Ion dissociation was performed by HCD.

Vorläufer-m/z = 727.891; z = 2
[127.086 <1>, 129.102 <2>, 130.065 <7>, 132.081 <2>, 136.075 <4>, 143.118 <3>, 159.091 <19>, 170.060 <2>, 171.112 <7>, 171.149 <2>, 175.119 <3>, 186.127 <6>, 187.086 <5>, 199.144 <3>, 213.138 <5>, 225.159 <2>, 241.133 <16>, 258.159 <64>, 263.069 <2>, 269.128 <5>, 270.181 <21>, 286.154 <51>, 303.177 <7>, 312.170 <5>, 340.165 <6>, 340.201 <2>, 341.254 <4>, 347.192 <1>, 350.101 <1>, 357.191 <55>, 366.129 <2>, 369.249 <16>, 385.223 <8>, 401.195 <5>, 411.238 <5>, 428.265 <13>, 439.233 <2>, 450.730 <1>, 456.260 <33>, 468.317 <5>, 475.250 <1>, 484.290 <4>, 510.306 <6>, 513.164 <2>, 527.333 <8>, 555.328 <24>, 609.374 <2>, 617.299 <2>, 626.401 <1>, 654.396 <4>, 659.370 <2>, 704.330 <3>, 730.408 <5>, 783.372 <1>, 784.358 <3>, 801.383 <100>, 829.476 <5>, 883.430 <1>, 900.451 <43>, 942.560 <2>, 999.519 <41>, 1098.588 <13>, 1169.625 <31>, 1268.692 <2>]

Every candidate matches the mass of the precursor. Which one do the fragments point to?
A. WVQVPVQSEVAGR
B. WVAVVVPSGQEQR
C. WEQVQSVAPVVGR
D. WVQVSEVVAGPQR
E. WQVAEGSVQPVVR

The answer is WVAVVVPSGQEQR, option B.

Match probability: 99%
Fragment matches: 175.119 = y1 +R, 303.177 = y2 +Q, 617.299 = y5 +GQE, 704.330 = y6 +S, 801.383 = y7 +P, 401.195 = y7(2+), 900.451 = y8 +V, 450.730 = y8(2+), 999.519 = y9 +V, 1098.588 = y10 +V, 1169.625 = y11 +A, 1268.692 = y12 +V, 286.154 = b2 +WV, 357.191 = b3 +A, 456.260 = b4 +V, 555.328 = b5 +V, 654.396 = b6 +V, 783.372 = y7-H2O, 784.358 = y7-NH3, 883.430 = y8-NH3, 258.159 = a2, 428.265 = a4, 527.333 = a5, 626.401 = a6, 143.118 = int. VA-CO, 171.112 = int. VA, 171.149 = int. VV-CO, 199.144 = int. VV, 270.181 = int. VAV, 369.249 = int. VAVV, 159.091 = imm W